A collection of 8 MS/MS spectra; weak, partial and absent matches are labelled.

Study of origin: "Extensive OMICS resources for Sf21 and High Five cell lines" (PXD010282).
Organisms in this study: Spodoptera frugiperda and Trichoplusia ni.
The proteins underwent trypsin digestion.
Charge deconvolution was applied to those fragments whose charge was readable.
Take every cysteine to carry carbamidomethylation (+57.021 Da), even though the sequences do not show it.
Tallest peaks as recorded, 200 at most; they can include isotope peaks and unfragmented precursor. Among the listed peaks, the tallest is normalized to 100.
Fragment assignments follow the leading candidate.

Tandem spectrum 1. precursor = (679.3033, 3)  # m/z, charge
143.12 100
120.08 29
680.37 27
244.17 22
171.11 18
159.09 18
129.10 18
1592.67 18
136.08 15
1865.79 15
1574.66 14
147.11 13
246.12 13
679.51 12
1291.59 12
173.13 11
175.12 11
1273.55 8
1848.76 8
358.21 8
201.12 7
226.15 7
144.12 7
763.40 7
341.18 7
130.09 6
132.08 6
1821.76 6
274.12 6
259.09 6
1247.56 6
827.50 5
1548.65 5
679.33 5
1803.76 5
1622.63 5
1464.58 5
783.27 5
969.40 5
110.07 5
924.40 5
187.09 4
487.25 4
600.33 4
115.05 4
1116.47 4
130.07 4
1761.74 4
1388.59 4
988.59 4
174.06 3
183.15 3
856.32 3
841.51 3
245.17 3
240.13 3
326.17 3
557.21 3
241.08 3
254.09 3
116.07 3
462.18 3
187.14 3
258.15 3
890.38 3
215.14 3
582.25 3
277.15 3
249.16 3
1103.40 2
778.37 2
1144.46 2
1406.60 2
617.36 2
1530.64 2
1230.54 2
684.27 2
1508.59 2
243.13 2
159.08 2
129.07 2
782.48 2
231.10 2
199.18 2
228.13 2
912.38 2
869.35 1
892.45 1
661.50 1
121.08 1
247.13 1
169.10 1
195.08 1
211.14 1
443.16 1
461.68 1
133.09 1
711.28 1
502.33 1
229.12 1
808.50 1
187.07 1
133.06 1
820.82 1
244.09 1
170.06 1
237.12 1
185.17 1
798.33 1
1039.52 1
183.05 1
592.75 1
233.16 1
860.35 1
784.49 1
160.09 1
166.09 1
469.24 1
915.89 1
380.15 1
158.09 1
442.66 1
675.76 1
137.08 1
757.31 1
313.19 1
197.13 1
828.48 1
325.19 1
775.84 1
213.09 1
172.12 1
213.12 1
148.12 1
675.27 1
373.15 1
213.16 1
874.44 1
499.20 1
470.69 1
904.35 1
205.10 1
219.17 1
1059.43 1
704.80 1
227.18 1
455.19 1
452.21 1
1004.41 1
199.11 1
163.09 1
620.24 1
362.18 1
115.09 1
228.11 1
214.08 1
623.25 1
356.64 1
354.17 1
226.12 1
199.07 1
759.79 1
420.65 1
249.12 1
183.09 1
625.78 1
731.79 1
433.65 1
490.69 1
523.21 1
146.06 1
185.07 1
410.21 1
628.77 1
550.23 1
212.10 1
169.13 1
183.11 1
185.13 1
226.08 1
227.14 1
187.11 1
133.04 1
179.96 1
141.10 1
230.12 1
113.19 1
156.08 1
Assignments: 147.11 [y1]; 244.17 [y2]; 358.21 [y3]; 487.25 [y4]; 600.33 [y5]; 763.40 [y6]; 892.45 [y7]; 1039.52 [y8]; 1406.60 [y11]; 1592.67 [y13]; 1865.79 [y15]; 171.11 [b2]; 258.15 [b3]; 783.27 [b7]; 1144.46 [b10]; 129.10 [y1-H2O]; 130.09 [y1-NH3]; 226.15 [y2-H2O]; 227.14 [y2-NH3]; 341.18 [y3-NH3]; 469.24 [y4-H2O]; 874.44 [y7-H2O]; 1388.59 [y11-H2O]; 1574.66 [y13-H2O]; 1761.74 [y14-NH3]; 1848.76 [y15-NH3]; 924.40 [y15-H2O²⁺]; 240.13 [b3-H2O]; 143.12 [a2]; 1116.47 [a10]; 159.08 [internal-GE-CO]; 173.13 [internal-IS-CO]; 183.11 [internal-IS-H2O]; 187.07 [internal-GE]; 187.14 [internal-TL-CO]; 197.13 [internal-TL-H2O]; 201.12 [internal-IS]; 212.10 [internal-NP]; 215.14 [internal-TL]; 226.08 [internal-EN-H2O]; 243.13 [internal-LE]; 244.09 [internal-EN]; 246.12 [internal-SW-CO]; 249.16 [internal-YL-CO]; 274.12 [internal-SW]; 277.15 [internal-YL]; 373.15 [internal-WGE]; 120.08 [imm(F)]; 136.08 [imm(Y)]; 159.09 [imm(W)]; 121.08 [imm(F) M+1]; 137.08 [imm(Y) M+1]; 144.12 [a2 M+1]; 148.12 [y1 M+1]; 160.09 [imm(W) M+1]; 172.12 [b2 M+1]; 245.17 [y2 M+1]; 247.13 [internal-SW-CO M+1]
Ranking: {"GISWGEDTLFEYLENPK, carrying a calcium ion in place of two protons (+37.947 Da) at an undetermined site": 0.90}

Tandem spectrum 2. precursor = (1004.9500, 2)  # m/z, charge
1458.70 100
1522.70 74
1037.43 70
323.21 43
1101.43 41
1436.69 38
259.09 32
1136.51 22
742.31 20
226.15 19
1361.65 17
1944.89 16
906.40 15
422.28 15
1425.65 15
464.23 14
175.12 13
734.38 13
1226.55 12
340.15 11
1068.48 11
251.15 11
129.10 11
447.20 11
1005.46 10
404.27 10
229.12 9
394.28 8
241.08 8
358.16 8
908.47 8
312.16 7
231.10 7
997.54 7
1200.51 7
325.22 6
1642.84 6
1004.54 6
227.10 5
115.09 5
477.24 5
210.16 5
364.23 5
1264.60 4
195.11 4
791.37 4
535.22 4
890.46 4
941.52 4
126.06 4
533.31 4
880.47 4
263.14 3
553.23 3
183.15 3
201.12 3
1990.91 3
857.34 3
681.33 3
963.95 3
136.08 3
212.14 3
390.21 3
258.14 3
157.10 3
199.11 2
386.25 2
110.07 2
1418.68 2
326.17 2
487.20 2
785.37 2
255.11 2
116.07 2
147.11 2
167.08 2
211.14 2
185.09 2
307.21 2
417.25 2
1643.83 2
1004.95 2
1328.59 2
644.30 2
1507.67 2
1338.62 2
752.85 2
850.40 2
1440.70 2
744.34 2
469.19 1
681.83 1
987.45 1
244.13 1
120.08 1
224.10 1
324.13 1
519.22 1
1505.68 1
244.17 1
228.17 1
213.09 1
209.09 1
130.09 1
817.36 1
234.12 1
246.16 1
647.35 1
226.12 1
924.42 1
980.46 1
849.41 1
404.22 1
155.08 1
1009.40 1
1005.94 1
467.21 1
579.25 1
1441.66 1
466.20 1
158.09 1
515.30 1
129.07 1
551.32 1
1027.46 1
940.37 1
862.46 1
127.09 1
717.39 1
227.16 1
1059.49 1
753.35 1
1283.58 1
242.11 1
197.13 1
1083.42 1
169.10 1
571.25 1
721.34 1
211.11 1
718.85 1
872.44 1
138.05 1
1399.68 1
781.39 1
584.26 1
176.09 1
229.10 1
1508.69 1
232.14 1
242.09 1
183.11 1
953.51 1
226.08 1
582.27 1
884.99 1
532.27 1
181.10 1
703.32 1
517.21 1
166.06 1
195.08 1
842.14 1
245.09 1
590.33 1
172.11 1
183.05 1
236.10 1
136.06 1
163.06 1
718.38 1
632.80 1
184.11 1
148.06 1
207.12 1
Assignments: 175.12 [y1]; 246.16 [y2]; 464.23 [y3]; 579.25 [y4]; 742.31 [y5]; 857.34 [y6]; 1101.43 [y8]; 1200.51 [y9]; 1328.59 [y10]; 1425.65 [y11]; 1522.70 [y12]; 259.09 [b2]; 358.16 [b3]; 487.20 [b4]; 584.26 [b5]; 908.47 [b8]; 158.09 [y1-NH3]; 447.20 [y3-NH3]; 1037.43 [y8-CH4SO]; 1083.42 [y8-H2O]; 1136.51 [y9-CH4SO]; 1264.60 [y10-CH4SO]; 1361.65 [y11-CH4SO]; 1458.70 [y12-CH4SO]; 1505.68 [y12-NH3]; 752.85 [y12-H2O²⁺]; 241.08 [b2-H2O]; 340.15 [b3-H2O]; 469.19 [b4-H2O]; 890.46 [b8-H2O]; 231.10 [a2]; 880.47 [a8]; 1004.95 [precursor²⁺]; 323.21 [internal-PPK]; 325.22 [internal-PKV]; 326.17 [internal-VEP]; 422.28 [internal-PPKV]; 136.08 [imm(Y)]; 242.09 [b2-H2O M+1]; 753.35 [y12-H2O²⁺ M+1]
Ranking: {"EEVEPPKVPM[Oxidation]DYDW[Dioxidation]AR": 0.85}

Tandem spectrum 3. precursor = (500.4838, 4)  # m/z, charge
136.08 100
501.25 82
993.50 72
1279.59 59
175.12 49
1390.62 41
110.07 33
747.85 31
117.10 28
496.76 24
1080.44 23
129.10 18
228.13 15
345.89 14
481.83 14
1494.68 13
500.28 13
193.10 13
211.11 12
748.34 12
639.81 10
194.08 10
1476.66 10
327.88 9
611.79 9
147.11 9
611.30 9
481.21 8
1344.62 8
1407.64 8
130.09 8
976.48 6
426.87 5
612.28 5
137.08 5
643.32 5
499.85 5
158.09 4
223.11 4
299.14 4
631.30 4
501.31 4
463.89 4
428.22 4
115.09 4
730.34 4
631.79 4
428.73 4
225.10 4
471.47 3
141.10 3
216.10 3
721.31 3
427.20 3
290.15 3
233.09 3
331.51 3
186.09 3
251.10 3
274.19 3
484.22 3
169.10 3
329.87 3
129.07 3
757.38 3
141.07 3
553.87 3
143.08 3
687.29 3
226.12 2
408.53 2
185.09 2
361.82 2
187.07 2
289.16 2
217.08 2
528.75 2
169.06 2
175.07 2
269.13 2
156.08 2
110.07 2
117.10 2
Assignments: 175.12 [y1]; 290.15 [y2]; 643.32 [y5]; 993.50 [y8]; 611.79 [y11²⁺]; 1279.59 [y12]; 427.20 [y12³⁺]; 1407.64 [y13]; 1494.68 [y14]; 747.85 [y14²⁺]; 228.13 [b2]; 158.09 [y1-NH3]; 976.48 [y8-NH3]; 631.30 [y12-H2O²⁺]; 631.79 [y12-NH3²⁺]; 1390.62 [y13-NH3]; 1476.66 [y14-H2O]; 211.11 [b2-NH3]; 186.09 [internal-QG]; 216.10 [internal-SQ]; 223.11 [internal-YS-CO]; 226.12 [internal-PQ]; 233.09 [internal-YS-H2O]; 251.10 [internal-YS]; 110.07 [imm(H)]; 136.08 [imm(Y)]; 137.08 [imm(Y) M+1]
Ranking: {"VQGGYSQGGGDHGRPQQN[Deamidated]R": 0.95}

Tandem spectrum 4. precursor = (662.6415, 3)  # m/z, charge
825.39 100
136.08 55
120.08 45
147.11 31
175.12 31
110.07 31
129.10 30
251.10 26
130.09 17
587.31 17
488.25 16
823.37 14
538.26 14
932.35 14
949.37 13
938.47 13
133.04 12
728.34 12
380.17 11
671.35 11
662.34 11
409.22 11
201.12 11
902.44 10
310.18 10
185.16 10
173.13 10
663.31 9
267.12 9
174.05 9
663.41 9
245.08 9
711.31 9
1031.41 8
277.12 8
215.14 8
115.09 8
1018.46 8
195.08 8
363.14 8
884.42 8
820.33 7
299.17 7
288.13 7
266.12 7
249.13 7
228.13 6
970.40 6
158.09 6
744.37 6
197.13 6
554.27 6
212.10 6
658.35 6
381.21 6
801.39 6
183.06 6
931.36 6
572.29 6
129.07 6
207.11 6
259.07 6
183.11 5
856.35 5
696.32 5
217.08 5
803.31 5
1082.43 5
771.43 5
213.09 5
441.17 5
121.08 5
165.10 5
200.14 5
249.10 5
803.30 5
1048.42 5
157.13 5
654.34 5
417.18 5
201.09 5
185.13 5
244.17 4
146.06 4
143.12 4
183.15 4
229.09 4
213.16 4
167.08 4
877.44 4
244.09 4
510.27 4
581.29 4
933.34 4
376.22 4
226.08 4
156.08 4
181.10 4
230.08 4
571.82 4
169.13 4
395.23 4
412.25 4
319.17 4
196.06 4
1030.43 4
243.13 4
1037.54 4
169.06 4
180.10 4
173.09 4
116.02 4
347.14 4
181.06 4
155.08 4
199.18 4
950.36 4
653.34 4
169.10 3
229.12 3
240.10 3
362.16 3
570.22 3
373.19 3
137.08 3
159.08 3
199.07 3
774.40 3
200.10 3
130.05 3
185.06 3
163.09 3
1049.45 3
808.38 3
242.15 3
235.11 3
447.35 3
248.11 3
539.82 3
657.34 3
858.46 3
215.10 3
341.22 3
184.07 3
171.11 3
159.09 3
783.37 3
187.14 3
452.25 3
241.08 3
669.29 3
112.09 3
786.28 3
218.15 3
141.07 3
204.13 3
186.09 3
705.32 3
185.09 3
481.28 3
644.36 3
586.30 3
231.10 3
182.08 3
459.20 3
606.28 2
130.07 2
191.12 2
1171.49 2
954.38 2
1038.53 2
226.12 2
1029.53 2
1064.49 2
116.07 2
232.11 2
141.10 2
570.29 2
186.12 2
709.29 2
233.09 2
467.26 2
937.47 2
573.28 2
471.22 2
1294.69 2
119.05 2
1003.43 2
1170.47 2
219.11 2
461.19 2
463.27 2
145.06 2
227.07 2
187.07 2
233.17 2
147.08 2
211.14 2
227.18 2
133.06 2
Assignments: 175.12 [y1]; 409.22 [y3]; 538.26 [y4]; 728.34 [y5]; 825.39 [y6]; 938.47 [y7]; 1037.54 [y8]; 266.12 [b2]; 380.17 [b3]; 820.33 [b7]; 949.37 [b8]; 158.09 [y1-NH3]; 711.31 [y5-NH3]; 510.27 [y8-H2O²⁺]; 248.11 [b2-H2O]; 249.10 [b2-NH3]; 362.16 [b3-H2O]; 363.14 [b3-NH3]; 803.31 [b7-NH3]; 931.36 [b8-H2O]; 932.35 [b8-NH3]; 1030.43 [b9-H2O]; 1031.41 [b9-NH3]; 417.18 [internal-PW[Trp->Kynurenin]E]; 441.17 [internal-PNND]; 570.22 [internal-PNNDE]; 669.29 [internal-PNNDEV]; 110.07 [imm(H)]; 112.09 [imm(R-NH3)]; 136.08 [imm(Y)]; 159.09 [imm(W)]; 137.08 [imm(Y) M+1]
Ranking: {"QHNPNNDEVIPW[Trp->Kynurenin]EAYR": 0.90}

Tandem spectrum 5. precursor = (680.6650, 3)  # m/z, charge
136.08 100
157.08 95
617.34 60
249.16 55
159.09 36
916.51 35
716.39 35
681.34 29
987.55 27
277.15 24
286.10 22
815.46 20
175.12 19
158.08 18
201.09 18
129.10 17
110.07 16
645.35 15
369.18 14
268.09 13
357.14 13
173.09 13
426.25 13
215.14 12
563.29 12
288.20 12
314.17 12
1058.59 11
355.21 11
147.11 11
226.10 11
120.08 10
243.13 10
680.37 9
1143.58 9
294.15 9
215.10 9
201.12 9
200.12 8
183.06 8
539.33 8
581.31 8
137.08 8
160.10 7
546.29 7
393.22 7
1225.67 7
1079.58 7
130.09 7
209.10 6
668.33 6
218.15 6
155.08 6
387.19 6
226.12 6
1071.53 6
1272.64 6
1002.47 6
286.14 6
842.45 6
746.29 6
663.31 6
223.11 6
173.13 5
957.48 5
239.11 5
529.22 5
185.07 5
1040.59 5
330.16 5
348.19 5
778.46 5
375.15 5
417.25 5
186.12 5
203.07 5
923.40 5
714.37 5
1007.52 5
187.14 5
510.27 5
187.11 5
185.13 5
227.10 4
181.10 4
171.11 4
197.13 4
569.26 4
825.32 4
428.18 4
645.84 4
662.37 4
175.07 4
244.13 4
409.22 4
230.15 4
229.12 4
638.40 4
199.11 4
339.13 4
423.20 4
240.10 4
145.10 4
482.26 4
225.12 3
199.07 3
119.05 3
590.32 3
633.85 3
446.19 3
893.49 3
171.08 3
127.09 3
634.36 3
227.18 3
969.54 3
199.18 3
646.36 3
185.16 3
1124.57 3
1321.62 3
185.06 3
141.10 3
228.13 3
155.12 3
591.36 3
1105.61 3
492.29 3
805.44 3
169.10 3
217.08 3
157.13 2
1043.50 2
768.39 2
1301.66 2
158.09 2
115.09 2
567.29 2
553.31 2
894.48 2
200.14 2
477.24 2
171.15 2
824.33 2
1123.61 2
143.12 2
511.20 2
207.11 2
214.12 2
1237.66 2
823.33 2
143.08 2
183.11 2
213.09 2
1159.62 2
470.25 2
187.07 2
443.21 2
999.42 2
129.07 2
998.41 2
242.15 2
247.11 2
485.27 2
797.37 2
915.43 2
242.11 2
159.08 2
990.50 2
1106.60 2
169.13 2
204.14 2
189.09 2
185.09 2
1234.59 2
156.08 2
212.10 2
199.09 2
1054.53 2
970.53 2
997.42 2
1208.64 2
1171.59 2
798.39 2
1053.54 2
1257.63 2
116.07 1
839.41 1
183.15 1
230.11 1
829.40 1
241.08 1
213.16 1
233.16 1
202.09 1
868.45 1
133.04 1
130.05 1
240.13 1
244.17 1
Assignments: 147.11 [y1]; 218.15 [y2]; 355.21 [y3]; 426.25 [y4]; 539.33 [y5]; 638.40 [y6]; 393.22 [y7²⁺]; 842.45 [y8]; 957.48 [y9]; 1071.53 [y10]; 1234.59 [y11]; 1321.62 [y12]; 277.15 [b2]; 348.19 [b3]; 477.24 [b4]; 590.32 [b5]; 129.10 [y1-H2O]; 130.09 [y1-NH3]; 200.14 [y2-H2O]; 201.12 [y2-NH3]; 409.22 [y4-NH3]; 778.46 [y8-CH4SO]; 893.49 [y9-CH4SO]; 1007.52 [y10-CH4SO]; 1257.63 [y12-CH4SO]; 249.16 [a2]; 314.17 [internal-LAE]; 330.16 [internal-LES]; 443.21 [internal-AELE]; 110.07 [imm(H)]; 136.08 [imm(Y)]; 137.08 [imm(Y) M+1]
Ranking: {"YLAELESYNN[Deamidated]GM[Oxidation]VLAHAK": 0.98}

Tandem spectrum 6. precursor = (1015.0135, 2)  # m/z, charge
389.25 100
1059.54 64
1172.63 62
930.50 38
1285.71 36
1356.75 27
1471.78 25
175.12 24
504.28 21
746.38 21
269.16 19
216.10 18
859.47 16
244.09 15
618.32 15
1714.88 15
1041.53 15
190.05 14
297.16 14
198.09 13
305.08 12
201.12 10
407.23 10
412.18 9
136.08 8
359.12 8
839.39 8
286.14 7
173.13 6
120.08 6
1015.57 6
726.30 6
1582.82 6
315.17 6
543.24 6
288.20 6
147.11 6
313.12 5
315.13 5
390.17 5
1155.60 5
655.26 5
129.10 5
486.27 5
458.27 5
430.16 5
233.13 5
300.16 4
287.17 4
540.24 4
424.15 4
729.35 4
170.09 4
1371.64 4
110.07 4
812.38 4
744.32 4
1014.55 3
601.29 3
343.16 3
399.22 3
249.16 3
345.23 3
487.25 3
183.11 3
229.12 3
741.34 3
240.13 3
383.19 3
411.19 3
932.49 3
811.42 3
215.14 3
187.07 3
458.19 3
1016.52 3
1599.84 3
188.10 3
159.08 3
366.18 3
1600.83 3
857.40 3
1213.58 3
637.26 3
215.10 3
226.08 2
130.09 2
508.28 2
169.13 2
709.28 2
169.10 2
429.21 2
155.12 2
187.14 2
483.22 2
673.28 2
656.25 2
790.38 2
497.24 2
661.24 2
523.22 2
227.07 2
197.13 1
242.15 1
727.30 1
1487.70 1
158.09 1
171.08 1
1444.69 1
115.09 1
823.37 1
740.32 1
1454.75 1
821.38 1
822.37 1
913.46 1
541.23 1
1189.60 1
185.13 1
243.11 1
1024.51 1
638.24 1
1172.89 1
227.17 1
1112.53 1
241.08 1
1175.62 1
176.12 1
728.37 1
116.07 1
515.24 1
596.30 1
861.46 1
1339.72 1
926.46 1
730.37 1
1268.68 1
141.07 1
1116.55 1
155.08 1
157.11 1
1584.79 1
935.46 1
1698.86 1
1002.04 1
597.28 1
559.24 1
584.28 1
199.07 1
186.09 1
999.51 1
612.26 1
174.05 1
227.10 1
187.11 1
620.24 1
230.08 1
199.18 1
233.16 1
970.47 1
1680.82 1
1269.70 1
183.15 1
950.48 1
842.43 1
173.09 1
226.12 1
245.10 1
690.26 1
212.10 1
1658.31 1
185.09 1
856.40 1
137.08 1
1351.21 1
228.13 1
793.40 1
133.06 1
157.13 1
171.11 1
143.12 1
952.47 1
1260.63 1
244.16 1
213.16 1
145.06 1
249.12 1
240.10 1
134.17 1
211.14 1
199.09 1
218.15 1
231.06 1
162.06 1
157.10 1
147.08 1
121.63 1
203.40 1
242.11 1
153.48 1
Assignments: 175.12 [y1]; 288.20 [y2]; 389.25 [y3]; 504.28 [y4]; 618.32 [y5]; 746.38 [y6]; 859.47 [y7]; 930.50 [y8]; 1059.54 [y9]; 1172.63 [y10]; 1285.71 [y11]; 1356.75 [y12]; 1471.78 [y13]; 1599.84 [y14]; 1714.88 [y15]; 216.10 [b3]; 315.17 [b4]; 673.28 [b7]; 744.32 [b8]; 857.40 [b9]; 157.11 [y1-H2O]; 158.09 [y1-NH3]; 486.27 [y4-H2O]; 487.25 [y4-NH3]; 601.29 [y5-NH3]; 728.37 [y6-H2O]; 729.35 [y6-NH3]; 1041.53 [y9-H2O]; 1155.60 [y10-NH3]; 1268.68 [y11-NH3]; 1339.72 [y12-NH3]; 1454.75 [y13-NH3]; 1582.82 [y14-NH3]; 198.09 [b3-H2O]; 297.16 [b4-H2O]; 412.18 [b5-H2O]; 540.24 [b6-H2O]; 541.23 [b6-NH3]; 656.25 [b7-NH3]; 726.30 [b8-H2O]; 727.30 [b8-NH3]; 839.39 [b9-H2O]; 952.47 [b10-H2O]; 188.10 [a3]; 287.17 [a4]; 141.07 [internal-GT-H2O]; 157.13 [internal-AL-CO]; 159.08 [internal-GT]; 173.13 [internal-TV-CO]; 183.11 [internal-TV-H2O]; 185.13 [internal-AL]; 187.07 [internal-DA]; 187.11 [internal-VD-CO]; 187.14 [internal-TI-CO]; 197.13 [internal-TI-H2O]; 199.18 [internal-LI-CO]; 201.12 [internal-TV]; 215.10 [internal-VD]; 215.14 [internal-TI]; 227.17 [internal-LI]; 230.08 [internal-NN[Deamidated]]; 242.15 [internal-LQ]; 243.11 [internal-QN]; 244.09 [internal-DQ]; 300.16 [internal-DAL]; 315.13 [internal-QDA]; 343.16 [internal-VDQ]; 359.12 [internal-DQD]; 430.16 [internal-DQDA]; 458.19 [internal-VDQD]; 176.12 [y1 M+1]; 199.09 [b3-H2O M+1]; 245.10 [internal-DQ M+1]
Ranking: {"GGTVDQDALIEALQNN[Deamidated]TIR": 0.99}

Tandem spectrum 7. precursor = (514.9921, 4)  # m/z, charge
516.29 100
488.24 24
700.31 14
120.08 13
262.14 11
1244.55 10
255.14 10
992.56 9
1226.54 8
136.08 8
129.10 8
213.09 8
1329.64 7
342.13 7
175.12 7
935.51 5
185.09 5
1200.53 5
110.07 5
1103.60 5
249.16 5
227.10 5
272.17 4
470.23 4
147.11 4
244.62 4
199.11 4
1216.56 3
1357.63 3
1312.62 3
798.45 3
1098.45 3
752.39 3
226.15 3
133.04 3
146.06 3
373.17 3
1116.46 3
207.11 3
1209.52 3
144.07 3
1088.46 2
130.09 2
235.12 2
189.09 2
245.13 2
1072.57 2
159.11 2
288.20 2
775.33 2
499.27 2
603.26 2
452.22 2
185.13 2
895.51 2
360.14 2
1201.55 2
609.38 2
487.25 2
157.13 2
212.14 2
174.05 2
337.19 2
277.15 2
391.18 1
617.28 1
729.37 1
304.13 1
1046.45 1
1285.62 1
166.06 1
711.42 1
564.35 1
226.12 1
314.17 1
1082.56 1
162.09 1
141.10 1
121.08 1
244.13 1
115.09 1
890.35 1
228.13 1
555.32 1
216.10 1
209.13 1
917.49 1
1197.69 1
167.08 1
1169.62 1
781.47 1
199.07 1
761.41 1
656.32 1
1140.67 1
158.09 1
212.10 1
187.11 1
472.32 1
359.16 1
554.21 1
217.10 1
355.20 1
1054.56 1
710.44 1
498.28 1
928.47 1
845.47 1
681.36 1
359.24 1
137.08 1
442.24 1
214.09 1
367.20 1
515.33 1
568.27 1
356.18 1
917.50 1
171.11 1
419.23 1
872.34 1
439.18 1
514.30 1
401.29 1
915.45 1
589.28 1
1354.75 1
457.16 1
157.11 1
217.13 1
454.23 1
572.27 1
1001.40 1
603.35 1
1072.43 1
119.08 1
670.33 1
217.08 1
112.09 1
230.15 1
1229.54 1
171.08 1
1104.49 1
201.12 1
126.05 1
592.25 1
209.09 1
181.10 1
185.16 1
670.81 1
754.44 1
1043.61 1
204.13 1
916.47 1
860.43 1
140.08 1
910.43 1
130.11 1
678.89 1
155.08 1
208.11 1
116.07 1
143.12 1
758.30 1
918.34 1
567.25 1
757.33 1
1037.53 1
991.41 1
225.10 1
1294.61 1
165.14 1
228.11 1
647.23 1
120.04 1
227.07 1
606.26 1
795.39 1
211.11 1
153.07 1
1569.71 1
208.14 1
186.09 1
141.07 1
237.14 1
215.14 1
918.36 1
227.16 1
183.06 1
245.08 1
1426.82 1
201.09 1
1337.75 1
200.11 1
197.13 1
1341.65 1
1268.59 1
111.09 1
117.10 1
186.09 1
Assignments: 147.11 [y1]; 262.14 [y2]; 391.18 [y3]; 488.24 [y4]; 244.62 [y4²⁺]; 603.26 [y5]; 700.31 [y6]; 226.15 [b2]; 470.23 [b4]; 775.33 [b6]; 890.35 [b7]; 1046.45 [b8]; 1244.55 [b10]; 1357.63 [b11]; 1569.71 [b13]; 129.10 [y1-H2O]; 130.09 [y1-NH3]; 244.13 [y2-H2O]; 373.17 [y3-H2O]; 795.39 [y7-H2O]; 208.14 [b2-H2O]; 209.13 [b2-NH3]; 337.19 [b3-H2O]; 452.22 [b4-H2O]; 227.10 [b4-NH3²⁺]; 758.30 [b6-NH3]; 872.34 [b7-H2O]; 1226.54 [b10-H2O]; 670.81 [b11-NH3²⁺]; 1216.56 [a10]; 1329.64 [a11]; 342.13 [internal-PED]; 439.18 [internal-PDPE]; 457.16 [internal-DPED]; 554.21 [internal-PDPED]; 647.23 [internal-PEDW[Trp->Kynurenin]D]; 112.09 [imm(R-NH3)]; 130.11 [y1-H2O M+1]; 227.16 [b2 M+1]
Ranking: {"KPEDW[Trp->Kynurenin]DDRPTIPDPEDK": 0.85}

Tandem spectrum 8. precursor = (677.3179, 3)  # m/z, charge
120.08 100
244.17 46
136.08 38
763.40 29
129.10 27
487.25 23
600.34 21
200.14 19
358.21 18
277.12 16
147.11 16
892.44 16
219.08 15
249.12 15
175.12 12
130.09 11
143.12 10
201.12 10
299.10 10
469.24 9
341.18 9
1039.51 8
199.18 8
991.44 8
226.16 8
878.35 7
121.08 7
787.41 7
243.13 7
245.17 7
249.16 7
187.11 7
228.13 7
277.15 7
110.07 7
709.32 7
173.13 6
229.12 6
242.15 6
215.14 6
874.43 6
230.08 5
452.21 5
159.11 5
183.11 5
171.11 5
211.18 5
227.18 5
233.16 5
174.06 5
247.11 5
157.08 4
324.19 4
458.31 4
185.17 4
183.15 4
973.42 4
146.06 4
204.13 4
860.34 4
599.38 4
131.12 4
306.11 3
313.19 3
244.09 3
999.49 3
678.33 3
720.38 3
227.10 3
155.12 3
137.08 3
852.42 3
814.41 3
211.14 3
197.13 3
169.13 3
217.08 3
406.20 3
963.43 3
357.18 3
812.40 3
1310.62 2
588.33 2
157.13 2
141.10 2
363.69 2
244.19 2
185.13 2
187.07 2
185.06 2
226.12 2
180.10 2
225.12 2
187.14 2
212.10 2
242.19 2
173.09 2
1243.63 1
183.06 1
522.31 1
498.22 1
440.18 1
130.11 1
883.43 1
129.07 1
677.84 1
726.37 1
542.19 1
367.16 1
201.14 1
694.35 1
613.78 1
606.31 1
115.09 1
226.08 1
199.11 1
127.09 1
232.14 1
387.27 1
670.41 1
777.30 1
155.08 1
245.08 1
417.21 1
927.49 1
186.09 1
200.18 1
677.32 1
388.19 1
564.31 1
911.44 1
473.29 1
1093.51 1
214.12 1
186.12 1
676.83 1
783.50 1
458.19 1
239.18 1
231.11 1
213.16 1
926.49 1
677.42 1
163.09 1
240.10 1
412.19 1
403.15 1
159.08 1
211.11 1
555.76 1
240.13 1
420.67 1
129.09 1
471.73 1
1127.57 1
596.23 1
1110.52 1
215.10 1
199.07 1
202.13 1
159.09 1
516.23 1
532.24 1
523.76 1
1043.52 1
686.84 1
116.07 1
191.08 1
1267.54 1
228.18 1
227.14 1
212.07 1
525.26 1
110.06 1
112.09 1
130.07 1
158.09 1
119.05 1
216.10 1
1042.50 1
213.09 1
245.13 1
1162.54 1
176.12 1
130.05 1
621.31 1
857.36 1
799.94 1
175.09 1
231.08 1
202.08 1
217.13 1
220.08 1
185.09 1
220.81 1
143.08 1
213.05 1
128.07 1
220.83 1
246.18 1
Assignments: 147.11 [y1]; 244.17 [y2]; 358.21 [y3]; 487.25 [y4]; 600.34 [y5]; 763.40 [y6]; 892.44 [y7]; 1039.51 [y8]; 171.11 [b2]; 777.30 [b7]; 878.35 [b8]; 991.44 [b9]; 1267.54 [b11]; 129.10 [y1-H2O]; 130.09 [y1-NH3]; 226.16 [y2-H2O]; 227.14 [y2-NH3]; 341.18 [y3-NH3]; 469.24 [y4-H2O]; 874.43 [y7-H2O]; 240.13 [b3-H2O]; 860.34 [b8-H2O]; 143.12 [a2]; 159.08 [internal-GE-CO]; 173.13 [internal-IS-CO]; 183.11 [internal-IS-H2O]; 187.07 [internal-GE]; 187.14 [internal-TL-CO]; 197.13 [internal-TL-H2O]; 199.07 [internal-DT-H2O]; 201.12 [internal-IS]; 212.10 [internal-NP]; 215.14 [internal-TL]; 216.10 [internal-EN-CO]; 217.08 [internal-DT]; 225.12 [internal-LE-H2O]; 226.08 [internal-EN-H2O]; 243.13 [internal-LE]; 244.09 [internal-EN]; 245.08 [internal-ED]; 249.12 [internal-FE-CO]; 249.16 [internal-YL-CO]; 277.12 [internal-FE]; 277.15 [internal-YL]; 306.11 [internal-SW[Dioxidation]]; 357.18 [internal-LEN]; 388.19 [internal-EYL-H2O]; 403.15 [internal-GEDT]; 406.20 [internal-EYL]; 440.18 [internal-FEY]; 120.08 [imm(F)]; 136.08 [imm(Y)]; 159.09 [imm(W)]; 121.08 [imm(F) M+1]; 137.08 [imm(Y) M+1]; 202.13 [internal-IS M+1]
Ranking: {"GISW[Dioxidation]GEDTLFEYLENPK": 0.80}